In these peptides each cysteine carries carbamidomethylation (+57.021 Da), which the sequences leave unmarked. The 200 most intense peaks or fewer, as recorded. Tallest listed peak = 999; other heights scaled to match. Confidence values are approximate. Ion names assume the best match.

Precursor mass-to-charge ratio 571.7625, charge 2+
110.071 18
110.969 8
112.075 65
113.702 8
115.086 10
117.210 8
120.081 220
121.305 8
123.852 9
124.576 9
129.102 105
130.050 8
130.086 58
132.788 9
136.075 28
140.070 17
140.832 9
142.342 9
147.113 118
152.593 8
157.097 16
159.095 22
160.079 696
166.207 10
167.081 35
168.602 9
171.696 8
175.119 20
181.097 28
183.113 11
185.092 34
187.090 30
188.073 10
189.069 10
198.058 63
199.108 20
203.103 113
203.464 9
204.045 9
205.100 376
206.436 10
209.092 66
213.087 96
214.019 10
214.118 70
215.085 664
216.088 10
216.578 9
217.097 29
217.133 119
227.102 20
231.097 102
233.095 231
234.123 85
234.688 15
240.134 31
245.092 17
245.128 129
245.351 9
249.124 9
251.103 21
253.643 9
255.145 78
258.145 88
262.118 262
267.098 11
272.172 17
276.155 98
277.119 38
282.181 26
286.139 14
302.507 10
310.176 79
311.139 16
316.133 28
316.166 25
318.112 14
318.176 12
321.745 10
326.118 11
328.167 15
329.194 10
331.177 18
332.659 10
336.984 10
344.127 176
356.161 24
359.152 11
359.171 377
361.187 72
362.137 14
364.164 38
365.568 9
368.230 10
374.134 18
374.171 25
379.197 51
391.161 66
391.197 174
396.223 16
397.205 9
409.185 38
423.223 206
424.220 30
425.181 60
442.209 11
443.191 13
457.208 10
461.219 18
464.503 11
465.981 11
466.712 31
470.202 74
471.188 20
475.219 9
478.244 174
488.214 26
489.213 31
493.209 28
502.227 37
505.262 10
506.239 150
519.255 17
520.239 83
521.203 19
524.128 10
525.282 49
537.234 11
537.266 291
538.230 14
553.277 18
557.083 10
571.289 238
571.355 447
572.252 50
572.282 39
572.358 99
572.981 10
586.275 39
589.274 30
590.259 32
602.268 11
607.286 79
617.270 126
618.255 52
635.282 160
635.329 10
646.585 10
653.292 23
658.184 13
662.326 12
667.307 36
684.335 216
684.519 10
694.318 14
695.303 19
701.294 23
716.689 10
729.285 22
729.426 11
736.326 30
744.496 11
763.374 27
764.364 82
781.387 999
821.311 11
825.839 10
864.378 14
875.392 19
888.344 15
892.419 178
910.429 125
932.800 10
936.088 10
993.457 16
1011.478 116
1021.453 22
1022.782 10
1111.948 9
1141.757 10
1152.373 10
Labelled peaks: y_1 147.113, y_2 276.155, y_3 423.223, y_4 537.266, y_5 684.335, y_6 781.387, y_6²⁺ 391.197, y_7 910.429, y_8 1011.478, y_8²⁺ 506.239, b_2 233.095, b_3 362.137, y_1-H2O 129.102, y_1-NH3 130.086, y_2-H2O 258.145, y_4-H2O 519.255, y_4-NH3 520.239, y_5-NH3 667.307, y_6-H2O 763.374, y_6-NH3 764.364, y_7-H2O 892.419, y_8-H2O 993.457, b_2-H2O 215.085, b_3-H2O 344.127, a_2 205.100, int EP-CO 199.108, int TE-CO 203.103, int EP-H2O 209.092, int TE-H2O 213.087, int PF-CO 217.133, int EP 227.102, int TE 231.097, int FN-CO 234.123, int PF 245.128, int FE-CO 249.124, int FN 262.118, int FE 277.119, int EPF-H2O 356.161, int PFN 359.171, int EPF 374.171, int NFE 391.161, int FNF 409.185, int TEPF 475.219, int EPFN 488.214, int FNFE 538.230, int PFNFE 635.282, immonium F 120.081, b_2-H2O+i 216.088
Leading candidate: MTEPFNFEK
Confidence: 99%
Modified residues: none; Formula: C52H75N11O16S; Calculated monoisotopic mass: 1141.5114 Da; Bond coverage: 8 of 8; Source protein: Tudor domain-containing protein 1 (TDRD1, Q9BXT4); Organism: Homo sapiens; Neutral mass: 1141.510 Da; Order taken from the database: none

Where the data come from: Derived from Homo sapiens. Sample details: clinical group: histologically normal; time: adult; material: testis; extract: basic reversed-phase peptide fractionation; method: basic reversed-phase fractionation, LTQ Orbitrap Elite; fraction: 09. Digestion protease: trypsin. The fragmentation method was HCD.